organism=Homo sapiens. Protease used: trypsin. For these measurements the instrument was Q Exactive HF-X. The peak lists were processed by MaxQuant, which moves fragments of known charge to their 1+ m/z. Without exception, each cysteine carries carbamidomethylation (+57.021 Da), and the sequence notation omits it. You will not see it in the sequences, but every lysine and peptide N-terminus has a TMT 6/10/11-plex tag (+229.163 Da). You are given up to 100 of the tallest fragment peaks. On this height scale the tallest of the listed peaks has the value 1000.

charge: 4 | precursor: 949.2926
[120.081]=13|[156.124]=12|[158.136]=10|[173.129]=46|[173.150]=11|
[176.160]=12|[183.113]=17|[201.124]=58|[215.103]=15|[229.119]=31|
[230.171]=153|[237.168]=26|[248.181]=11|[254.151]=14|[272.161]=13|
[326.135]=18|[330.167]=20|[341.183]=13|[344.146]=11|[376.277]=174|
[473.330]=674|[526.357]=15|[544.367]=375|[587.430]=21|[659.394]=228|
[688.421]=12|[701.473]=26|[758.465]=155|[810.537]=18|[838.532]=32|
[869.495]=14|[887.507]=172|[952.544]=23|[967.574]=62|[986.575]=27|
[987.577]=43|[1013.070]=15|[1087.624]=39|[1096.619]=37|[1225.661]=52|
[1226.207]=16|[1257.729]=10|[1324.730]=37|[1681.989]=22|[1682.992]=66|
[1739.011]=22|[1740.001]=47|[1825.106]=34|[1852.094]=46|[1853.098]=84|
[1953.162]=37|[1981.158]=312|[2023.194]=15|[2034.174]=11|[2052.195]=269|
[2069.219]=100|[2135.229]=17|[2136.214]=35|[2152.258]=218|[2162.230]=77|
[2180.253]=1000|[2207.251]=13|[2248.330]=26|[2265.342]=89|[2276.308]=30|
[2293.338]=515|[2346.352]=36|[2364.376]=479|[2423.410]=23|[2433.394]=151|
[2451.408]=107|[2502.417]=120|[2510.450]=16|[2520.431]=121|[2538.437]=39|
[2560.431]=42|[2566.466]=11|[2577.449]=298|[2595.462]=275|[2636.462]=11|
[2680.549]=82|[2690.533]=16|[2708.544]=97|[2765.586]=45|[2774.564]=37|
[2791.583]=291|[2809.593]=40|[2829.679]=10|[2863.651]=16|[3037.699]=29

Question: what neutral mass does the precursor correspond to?
Mass (neutral) 3793.141 Da, computed as (m/z − 1.00728) × 4.

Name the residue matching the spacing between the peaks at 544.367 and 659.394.
They sit 115.027 apart, and that matches aspartate (D) (residue mass 115.027).

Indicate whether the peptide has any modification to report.
Modifications to report: none.

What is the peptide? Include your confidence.
KNHEEEVKGLQAQIASSGLTVEVDAPK (confidence 99%)

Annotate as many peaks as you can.
473.330: y2; 544.367: y3; 2577.449: b18-17; 2791.583: b20-17; 659.394: y4; 376.277: y1; 887.507: y6; 758.465: y5; 230.171: tag ion; 2433.394: b16-17; 2520.431: b17-17; 1853.098: b10 isotope; 2680.549: y22-18; 2162.230: b13-17; 967.574: b4; 201.124: TV internal; 1225.661: b6; 173.129: TV-28 internal; 1852.094: b10; 2809.593: y23-18; 1087.624: y8; 1324.730: b7; 1096.619: b5; 2346.352: b15-17; 838.532: b3; 229.119: EV internal; 986.575: y7; 701.473: b2; 237.168: y2(2+); 1739.011: b9; 1681.989: b8; 587.430: b1; 330.167: TVE internal; 326.135: EVD-18 internal; 810.537: a3; 183.113: TV-18 internal; 2690.533: b19-17; 526.357: y3-18; 215.103: VD internal; 254.151: IAS-18 internal; 869.495: y6-18; 272.161: IAS internal; 344.146: EVD internal; 2034.174: b12-17; 1257.729: y10

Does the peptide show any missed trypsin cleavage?
2, located after K1 and K8.

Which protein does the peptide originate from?
Keratin, type I cytoskeletal 18 (KRT18, P05783), residues 215 to 241.

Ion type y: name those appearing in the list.
y1, y2, y3, y4, y5, y6, y7, y8 and y10.

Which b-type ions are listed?
b1, b2, b3, b4, b5, b6, b7, b8, b9 and b10.